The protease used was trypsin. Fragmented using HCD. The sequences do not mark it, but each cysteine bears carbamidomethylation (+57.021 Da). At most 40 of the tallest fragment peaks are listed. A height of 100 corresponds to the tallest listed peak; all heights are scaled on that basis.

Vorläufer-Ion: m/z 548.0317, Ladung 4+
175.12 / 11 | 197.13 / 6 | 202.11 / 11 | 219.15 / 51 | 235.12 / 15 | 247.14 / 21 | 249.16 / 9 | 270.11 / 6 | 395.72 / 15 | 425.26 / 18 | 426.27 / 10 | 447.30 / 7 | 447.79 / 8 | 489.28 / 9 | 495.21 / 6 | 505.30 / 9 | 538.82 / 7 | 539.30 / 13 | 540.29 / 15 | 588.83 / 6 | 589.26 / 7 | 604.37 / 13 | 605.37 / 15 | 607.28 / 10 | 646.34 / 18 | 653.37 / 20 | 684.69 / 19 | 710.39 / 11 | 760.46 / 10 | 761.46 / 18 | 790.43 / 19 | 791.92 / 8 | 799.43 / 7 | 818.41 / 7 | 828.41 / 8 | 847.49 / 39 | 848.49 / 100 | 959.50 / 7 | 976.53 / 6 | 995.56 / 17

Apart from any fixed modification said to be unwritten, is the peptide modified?
Nope.

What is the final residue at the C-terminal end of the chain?
R, that is, arginine.

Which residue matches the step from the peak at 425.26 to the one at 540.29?
The difference is 115.03, which corresponds to aspartate (D), residue mass 115.03.

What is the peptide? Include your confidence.
HPGDSIYKDVTSVHLDHLR
Match confidence: 99%

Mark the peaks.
{"175.12": "y1", "235.12": "b2", "270.11": "int PGD", "395.72": "y6++", "425.26": "y3", "539.30": "y9++", "540.29": "y4", "588.83": "y10++", "607.28": "b6", "646.34": "y11++", "653.37": "y5", "684.69": "y18+++", "710.39": "y12++", "790.43": "y6", "791.92": "y13++", "976.53": "y8"}
Probable second peptide in the scan: VFSGVVSTGLK (2+), giving b2 247.14, y5 505.30, y6 604.37, y8 760.46, y9 847.49